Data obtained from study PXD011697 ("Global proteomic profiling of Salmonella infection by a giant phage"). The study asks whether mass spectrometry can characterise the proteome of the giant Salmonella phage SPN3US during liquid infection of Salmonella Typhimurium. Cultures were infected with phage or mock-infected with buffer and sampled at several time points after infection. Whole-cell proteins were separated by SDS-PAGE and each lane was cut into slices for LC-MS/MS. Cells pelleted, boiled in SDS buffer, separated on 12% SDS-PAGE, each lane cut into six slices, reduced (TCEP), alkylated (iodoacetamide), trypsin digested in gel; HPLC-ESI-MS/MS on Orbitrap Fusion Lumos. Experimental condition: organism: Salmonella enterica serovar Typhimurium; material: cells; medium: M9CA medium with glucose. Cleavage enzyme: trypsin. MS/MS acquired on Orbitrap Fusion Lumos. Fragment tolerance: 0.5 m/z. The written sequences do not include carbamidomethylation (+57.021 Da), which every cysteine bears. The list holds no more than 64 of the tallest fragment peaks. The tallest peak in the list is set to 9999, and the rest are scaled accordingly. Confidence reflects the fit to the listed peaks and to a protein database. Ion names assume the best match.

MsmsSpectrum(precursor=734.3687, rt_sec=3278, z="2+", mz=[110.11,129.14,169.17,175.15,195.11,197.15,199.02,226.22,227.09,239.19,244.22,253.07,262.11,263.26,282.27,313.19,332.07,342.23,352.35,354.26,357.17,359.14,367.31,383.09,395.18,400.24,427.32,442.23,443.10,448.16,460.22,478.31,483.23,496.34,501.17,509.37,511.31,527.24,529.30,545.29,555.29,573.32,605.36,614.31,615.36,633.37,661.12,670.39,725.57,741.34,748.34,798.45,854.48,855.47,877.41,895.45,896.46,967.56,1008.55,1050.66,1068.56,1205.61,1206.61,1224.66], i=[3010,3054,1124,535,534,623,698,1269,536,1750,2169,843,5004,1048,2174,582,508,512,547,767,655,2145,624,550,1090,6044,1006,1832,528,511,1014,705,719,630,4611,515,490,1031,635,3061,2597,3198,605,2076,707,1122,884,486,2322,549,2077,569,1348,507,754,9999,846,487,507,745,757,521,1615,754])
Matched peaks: 110.11 = imm. H | 226.22 = b(2)-H2O | 244.22 = b(2) | 342.23 = b(3)-NH3 | 359.14 = b(3) | 400.24 = y(3) | 442.23 = b(4)-H2O | 443.10 = b(4)-H2O M+1 | 448.16 = y(8)++ | 460.22 = b(4) | 483.23 = y(4)-H2O | 501.17 = y(4) | 545.29 = a(5) | 555.29 = b(5)-H2O | 573.32 = b(5) | 614.31 = y(5) | 615.36 = y(5) M+1 | 670.39 = b(6) | 725.57 = parent-H2O++ | 741.34 = b(7) | 798.45 = y(7) | 854.48 = b(8) | 855.47 = b(8) M+1 | 877.41 = y(8)-H2O | 895.45 = y(8) | 896.46 = y(8) M+1 | 967.56 = b(9) | 1008.55 = y(9) | 1050.66 = b(10)-H2O | 1068.56 = b(10) | 1205.61 = b(11) | 1206.61 = y(11)-H2O | 1224.66 = y(11)
Peptide candidates:
* KDDTIPAIITHDE	65%
* KDDTIPALITHDE	30%
Observed mass: 1466.723 Da